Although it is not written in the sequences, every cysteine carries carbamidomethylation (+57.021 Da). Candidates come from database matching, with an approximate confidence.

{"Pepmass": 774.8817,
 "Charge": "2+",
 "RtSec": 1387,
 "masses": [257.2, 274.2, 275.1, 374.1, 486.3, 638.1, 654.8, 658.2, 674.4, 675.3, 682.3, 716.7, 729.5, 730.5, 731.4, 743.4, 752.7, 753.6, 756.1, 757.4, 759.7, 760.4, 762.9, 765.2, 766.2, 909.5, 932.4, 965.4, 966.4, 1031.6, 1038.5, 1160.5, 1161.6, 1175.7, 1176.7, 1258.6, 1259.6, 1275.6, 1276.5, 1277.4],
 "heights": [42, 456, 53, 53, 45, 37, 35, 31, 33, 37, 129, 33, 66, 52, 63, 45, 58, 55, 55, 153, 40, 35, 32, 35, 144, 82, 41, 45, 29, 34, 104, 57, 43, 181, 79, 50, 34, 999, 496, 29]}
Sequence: CGRPIFSNVEDVR
How sure: 0.99
Other contenders: -
Modifications: only the fixed ones; Elemental formula: C65H105N21O21S; Calculated mass: 1547.7515 Da; Intensity explained: 68%; Bonds covered: 6 of 12; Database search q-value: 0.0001; Neutral mass: 1547.749 Da
Peak labels: 1275.6 -> b11, 1276.5 -> b11 13C, 274.2 -> y2, 1175.7 -> y10, 766.2 -> parent-H2O 2+, 1176.7 -> y10 13C, 1160.5 -> b10, 374.1 -> b3, 1258.6 -> b11-NH3, 965.4 -> y8, 1161.6 -> b10 13C, 257.2 -> y2-NH3, 932.4 -> b8, 1031.6 -> b9, 1259.6 -> b11-NH3 13C, 966.4 -> y8 13C

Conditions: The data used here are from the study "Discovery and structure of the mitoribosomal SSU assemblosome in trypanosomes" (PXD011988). The origin of the sample is Trypanosoma brucei brucei TREU927. Recorded for this sample: strain: TREU927; material: affinity-purified mitoribosomal small subunit assembly intermediate. Proteins were digested with trypsin. Source instrument: LTQ Orbitrap Elite. MS2 resolution: low (0.5 m/z tolerance).